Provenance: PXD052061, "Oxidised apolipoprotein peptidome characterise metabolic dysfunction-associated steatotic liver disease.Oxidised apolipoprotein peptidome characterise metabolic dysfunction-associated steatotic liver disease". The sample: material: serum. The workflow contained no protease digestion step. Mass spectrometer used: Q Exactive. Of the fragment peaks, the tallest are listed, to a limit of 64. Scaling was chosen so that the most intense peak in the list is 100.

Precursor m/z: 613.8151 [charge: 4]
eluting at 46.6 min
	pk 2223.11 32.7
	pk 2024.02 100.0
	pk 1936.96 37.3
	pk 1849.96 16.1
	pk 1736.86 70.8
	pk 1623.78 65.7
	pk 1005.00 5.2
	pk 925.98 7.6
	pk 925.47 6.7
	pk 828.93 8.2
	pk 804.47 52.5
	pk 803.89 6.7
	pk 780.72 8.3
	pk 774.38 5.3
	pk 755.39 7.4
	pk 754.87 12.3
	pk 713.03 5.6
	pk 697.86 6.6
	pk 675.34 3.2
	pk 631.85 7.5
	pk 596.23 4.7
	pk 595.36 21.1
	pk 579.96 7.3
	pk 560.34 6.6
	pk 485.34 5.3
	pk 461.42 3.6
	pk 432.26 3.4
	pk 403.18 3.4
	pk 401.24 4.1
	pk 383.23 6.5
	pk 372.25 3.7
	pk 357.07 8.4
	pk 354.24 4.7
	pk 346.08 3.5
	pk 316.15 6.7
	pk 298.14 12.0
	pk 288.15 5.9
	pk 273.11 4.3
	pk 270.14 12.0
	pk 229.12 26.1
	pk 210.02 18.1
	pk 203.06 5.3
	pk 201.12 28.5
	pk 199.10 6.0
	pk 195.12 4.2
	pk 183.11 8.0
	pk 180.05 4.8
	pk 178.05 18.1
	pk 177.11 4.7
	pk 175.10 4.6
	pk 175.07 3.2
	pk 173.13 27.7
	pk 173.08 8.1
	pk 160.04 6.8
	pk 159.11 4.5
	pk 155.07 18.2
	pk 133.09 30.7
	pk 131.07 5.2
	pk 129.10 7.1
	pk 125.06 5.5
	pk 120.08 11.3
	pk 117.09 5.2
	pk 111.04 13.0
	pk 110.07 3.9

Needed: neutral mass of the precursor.
2451.231 Da, i.e. (m/z − 1.00728) × 4.

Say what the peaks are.
120.08 imm(F), 175.07 SS internal, 201.12 a2, 203.06 DS internal, 229.12 b2, 288.15 a3, 298.14 b3-H2O, 316.15 b3, 401.24 LSSL internal, 403.18 DSLS internal, 432.26 y4, 560.34 y5, 631.85 y11^2, 675.34 y18^3, 713.03 y19^3, 754.87 y13^2, 803.89 y14-NH3^2, 804.47 y7, 925.47 y16^2, 1623.78 y14, 1736.86 y15, 1849.96 y16, 1936.96 y17, 2024.02 y18

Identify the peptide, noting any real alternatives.
#1 IDSLSSLLDDMTKNDPFKARVS: 99%

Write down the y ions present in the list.
y4, y5, y7, y11, y13, y14, y15, y16, y17, y18 and y19.